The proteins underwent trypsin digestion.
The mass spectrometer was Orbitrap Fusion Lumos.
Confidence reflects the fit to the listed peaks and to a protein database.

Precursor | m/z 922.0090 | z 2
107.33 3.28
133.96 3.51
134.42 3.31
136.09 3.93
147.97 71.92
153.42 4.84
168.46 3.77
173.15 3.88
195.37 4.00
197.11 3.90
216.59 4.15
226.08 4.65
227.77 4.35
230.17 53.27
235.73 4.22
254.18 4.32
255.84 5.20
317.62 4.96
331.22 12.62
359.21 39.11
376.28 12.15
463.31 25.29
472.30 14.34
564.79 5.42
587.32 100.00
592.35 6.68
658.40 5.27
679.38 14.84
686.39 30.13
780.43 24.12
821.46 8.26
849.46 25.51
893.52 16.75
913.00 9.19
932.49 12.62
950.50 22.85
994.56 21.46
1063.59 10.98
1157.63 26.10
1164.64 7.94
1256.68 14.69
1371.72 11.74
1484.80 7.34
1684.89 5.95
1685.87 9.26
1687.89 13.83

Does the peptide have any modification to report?
Yes. Modification entry: a TMT 6/10/11-plex tag on the N-terminus and a TMT 6/10/11-plex tag on K12.

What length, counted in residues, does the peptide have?
A total of 12 residues.

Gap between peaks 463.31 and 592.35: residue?
The distance between the peaks is 129.04, which fits the residue mass of glutamate (E), 129.04.

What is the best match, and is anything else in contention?
(+229.16)-ELDVYTLTSESK(+229.16)
Confidence in the match: confident

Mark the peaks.
whole tag 230.17, a1 331.22, b1 359.21, y1 376.28, y2 463.31, b2 472.30, b3 587.32, y3 592.35, a4 658.40, y4 679.38, b4 686.39, y5 780.43, a5 821.46, b5 849.46, y6 893.52, precursor-H2O²⁺ 913.00, b6-H2O 932.49, b6 950.50, y7 994.56, b7 1063.59, y8 1157.63, b8 1164.64, y9 1256.68, y10 1371.72, y11 1484.80

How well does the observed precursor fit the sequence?
Compared with the calculated m/z (922.0087), the error amounts to +0.3 ppm.

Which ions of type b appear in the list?
b1, b2, b3, b4, b5, b6, b7 and b8.